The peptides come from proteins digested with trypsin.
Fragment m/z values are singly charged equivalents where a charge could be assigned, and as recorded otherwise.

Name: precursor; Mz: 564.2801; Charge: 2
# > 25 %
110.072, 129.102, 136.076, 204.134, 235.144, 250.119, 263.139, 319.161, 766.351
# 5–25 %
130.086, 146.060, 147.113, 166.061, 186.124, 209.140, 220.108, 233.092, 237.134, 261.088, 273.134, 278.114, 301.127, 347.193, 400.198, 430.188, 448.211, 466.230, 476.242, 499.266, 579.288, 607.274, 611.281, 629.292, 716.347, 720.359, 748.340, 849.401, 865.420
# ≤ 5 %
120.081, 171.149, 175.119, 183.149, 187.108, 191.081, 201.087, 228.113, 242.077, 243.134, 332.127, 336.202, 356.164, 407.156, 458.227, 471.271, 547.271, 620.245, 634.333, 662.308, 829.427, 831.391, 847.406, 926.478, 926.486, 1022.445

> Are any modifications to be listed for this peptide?
The answer is yes: deamidation on N7.

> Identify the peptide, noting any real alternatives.
YVVHYFN(deam)GK
Confidence in the match: 99%

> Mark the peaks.
110.072 imm(H), 120.081 imm(F), 129.102 y1-H2O, 130.086 y1-NH3, 136.076 imm(Y), 147.113 y1, 186.124 y2-H2O, 187.108 y2-NH3, 204.134 y2, 209.140 internal VH-CO, 235.144 a2, 237.134 internal VH, 263.139 b2, 273.134 internal HY-CO, 301.127 internal HY, 319.161 y3, 336.202 internal VVH, 400.198 internal VHY, 466.230 y4, 471.271 a4, 499.266 b4, 629.292 y5, 766.351 y6, 865.420 y7

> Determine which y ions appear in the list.
y1, y2, y3, y4, y5, y6 and y7.

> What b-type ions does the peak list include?
b2 and b4.